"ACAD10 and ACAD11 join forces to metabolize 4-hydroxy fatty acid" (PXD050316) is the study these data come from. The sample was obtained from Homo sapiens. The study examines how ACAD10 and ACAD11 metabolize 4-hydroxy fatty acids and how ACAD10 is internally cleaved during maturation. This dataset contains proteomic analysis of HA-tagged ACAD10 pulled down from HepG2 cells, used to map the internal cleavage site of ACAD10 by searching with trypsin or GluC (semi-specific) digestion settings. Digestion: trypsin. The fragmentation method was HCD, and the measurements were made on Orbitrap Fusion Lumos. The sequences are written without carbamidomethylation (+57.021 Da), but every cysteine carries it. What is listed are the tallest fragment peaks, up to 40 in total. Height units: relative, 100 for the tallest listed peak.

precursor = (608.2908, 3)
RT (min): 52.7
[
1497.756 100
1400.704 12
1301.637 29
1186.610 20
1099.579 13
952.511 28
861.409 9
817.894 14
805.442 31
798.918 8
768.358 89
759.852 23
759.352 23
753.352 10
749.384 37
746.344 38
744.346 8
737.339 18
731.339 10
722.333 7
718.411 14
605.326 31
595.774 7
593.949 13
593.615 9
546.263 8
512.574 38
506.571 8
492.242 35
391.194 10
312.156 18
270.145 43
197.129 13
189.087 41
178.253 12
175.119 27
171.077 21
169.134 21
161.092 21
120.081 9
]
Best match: no reliable match